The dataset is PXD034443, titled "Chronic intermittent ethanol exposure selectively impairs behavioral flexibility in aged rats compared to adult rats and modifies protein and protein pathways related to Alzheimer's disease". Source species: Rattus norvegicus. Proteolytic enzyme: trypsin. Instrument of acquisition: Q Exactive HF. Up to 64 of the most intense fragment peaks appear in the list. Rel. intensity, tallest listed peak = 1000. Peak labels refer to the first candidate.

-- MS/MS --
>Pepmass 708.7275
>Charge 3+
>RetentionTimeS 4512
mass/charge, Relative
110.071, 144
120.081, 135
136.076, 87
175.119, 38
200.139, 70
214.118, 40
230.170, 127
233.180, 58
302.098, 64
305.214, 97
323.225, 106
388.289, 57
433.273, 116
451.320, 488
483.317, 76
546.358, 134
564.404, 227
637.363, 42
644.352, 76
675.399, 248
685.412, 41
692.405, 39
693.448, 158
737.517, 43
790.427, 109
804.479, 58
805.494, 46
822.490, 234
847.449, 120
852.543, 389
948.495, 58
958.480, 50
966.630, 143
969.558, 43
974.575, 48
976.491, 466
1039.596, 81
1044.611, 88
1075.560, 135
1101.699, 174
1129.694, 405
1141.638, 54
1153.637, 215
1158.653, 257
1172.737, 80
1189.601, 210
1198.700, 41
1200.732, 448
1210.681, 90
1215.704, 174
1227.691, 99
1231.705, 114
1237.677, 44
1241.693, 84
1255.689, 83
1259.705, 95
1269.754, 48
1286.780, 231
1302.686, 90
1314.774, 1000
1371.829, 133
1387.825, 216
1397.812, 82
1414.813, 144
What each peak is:
451.32,y1
564.40,y2
693.45,y3
822.49,y4
433.27,b1
546.36,b2
675.40,b3
790.43,b4
847.45,b5
976.49,b6
1075.56,b7
1189.60,b8
1302.69,b9
804.48,y4-18
958.48,b6-18
948.50,a6
302.10,int(EN(deam)G)
305.21,whole tag
Top hit: (tmtpro)-QLEN(deam)GEVNIEELK(tmtpro)
Certainty: 0.99
Precursor error: -0.0 ppm
Explained intensity: 33%
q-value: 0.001
Neutral mass: 2123.161 Da
Order not fixed by the main ion series: none